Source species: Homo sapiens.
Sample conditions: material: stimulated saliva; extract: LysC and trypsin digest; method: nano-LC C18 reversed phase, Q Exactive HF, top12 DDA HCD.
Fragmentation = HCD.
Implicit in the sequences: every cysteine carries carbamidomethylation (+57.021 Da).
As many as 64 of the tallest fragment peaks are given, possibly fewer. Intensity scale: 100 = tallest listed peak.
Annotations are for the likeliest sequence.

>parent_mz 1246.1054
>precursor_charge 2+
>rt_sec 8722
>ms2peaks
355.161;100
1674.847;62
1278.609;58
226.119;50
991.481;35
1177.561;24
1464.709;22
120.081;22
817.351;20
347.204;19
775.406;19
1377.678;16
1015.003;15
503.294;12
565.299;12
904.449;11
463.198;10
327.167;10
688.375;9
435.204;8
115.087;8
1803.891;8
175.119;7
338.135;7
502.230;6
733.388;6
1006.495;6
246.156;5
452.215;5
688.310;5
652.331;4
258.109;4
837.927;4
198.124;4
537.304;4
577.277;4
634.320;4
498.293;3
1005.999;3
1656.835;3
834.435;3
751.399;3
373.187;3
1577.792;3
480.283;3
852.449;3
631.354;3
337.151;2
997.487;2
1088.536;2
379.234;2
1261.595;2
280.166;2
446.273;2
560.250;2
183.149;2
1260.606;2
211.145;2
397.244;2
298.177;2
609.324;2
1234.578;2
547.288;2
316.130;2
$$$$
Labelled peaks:
m/z 120.081: immonium F
m/z 175.119: y1
m/z 183.149: internal PL-CO
m/z 198.124: internal PQ-CO
m/z 211.145: internal PL
m/z 226.119: internal PQ
m/z 246.156: y2
m/z 258.109: internal QE
m/z 280.166: internal PLS-H2O
m/z 298.177: internal PLS
m/z 316.130: b3
m/z 337.151: internal PQE-H2O
m/z 347.204: y3
m/z 355.161: internal PQE
m/z 373.187: internal FPQ
m/z 397.244: internal PLSV
m/z 435.204: a4
m/z 446.273: y4
m/z 452.215: internal PQEP
m/z 463.198: b4
m/z 498.293: internal PLSVT
m/z 502.230: internal FPQE
m/z 503.294: y5
m/z 560.250: b5
m/z 565.299: internal PQEPL
m/z 631.354: y6
m/z 652.331: internal PQEPLS
m/z 688.310: b6
m/z 688.375: y7
m/z 775.406: y8
m/z 817.351: b7
m/z 837.927: y16 2+
m/z 904.449: y9
m/z 991.481: y10
m/z 1005.999: y19-H2O 2+
m/z 1006.495: y19-NH3 2+
m/z 1015.003: y19 2+
m/z 1088.536: y20 2+
m/z 1177.561: y11
m/z 1260.606: y12-H2O
m/z 1278.609: y12
m/z 1377.678: y13
m/z 1464.709: y14
m/z 1577.792: y15
m/z 1656.835: y16-H2O
m/z 1674.847: y16
m/z 1803.891: y17
Best hit: (pyro)-QGFFPQEPLSVTWSESGQGVTAR (confidence 0.99)
Modifications: cyclisation to pyroglutamate on the N-terminus | Formula: C112H163N29O36 | Calculated mass: 2490.1816 Da | Precursor error: +5.9 ppm | Bonds covered: 20 of 22 | Protein's organism: Homo sapiens | Order taken from the database: Q1-F3